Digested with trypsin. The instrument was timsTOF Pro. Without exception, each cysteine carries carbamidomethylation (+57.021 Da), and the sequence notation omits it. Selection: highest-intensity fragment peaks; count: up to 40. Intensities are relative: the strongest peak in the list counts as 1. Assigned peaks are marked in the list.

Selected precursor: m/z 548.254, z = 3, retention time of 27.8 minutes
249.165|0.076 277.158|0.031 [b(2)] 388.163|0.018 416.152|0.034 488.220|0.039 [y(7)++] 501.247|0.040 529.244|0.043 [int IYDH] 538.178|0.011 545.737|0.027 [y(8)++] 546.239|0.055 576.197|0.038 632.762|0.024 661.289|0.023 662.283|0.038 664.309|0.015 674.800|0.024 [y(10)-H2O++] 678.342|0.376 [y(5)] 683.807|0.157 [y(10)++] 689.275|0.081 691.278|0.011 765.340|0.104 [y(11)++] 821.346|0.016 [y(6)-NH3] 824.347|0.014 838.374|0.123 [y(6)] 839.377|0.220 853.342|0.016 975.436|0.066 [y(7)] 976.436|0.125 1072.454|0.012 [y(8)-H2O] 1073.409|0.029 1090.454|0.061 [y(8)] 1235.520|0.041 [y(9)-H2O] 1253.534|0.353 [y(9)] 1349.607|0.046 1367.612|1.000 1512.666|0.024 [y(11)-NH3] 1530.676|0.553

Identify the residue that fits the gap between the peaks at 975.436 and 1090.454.
They sit 115.018 apart, and that matches aspartate (D) (residue mass 115.027).

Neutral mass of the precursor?
From (m/z − 1.00728) × 3 we get 1641.740 Da.

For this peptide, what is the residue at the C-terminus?
Arginine, i.e. R.

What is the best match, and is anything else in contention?
#1 LYIYDHCPFCVR, probability 99%